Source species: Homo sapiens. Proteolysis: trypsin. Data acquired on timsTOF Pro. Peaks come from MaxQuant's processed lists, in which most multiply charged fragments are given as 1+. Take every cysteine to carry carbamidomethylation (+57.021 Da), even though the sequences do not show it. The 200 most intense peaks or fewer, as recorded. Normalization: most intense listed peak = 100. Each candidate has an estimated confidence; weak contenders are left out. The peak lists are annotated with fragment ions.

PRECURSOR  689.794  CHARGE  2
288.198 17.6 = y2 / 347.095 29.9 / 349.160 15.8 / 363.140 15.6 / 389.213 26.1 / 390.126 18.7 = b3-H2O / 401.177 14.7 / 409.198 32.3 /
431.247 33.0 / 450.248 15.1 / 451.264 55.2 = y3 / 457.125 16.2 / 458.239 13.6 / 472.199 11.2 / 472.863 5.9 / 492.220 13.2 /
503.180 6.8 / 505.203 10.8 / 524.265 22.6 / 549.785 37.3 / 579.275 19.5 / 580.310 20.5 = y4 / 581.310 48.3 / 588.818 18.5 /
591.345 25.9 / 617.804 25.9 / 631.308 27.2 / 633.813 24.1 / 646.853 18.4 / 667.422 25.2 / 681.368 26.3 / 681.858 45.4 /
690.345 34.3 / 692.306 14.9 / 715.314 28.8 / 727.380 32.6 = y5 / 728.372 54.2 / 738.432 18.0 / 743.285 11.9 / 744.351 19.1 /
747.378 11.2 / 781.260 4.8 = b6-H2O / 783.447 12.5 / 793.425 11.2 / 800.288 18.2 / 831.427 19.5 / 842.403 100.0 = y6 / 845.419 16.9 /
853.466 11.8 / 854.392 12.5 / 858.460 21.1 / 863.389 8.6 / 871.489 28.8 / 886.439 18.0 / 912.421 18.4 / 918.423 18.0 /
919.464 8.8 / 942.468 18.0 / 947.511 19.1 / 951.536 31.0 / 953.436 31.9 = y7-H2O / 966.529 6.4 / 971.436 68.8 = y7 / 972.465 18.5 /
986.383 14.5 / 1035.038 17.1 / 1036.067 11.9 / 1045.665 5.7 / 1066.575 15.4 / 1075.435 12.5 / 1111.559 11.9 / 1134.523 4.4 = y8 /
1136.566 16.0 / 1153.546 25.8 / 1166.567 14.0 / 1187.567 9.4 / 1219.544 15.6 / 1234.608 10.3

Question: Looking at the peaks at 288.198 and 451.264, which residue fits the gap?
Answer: Taking the difference yields 163.066, in agreement with tyrosine (Y), residue mass 163.063.

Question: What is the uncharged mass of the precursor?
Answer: 1377.573 Da; that is (m/z − 1.00728) times 2.

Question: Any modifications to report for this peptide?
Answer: None.

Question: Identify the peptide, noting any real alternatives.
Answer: EDYEDFEYIR, 99%

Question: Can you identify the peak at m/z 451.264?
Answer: The peak at m/z 451.264 comes from y3, that is, the last 3 residues (YIR), charge 1+.

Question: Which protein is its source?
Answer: Adipocyte enhancer-binding protein 1 (AEBP1, Q8IUX7), residues 242 to 251.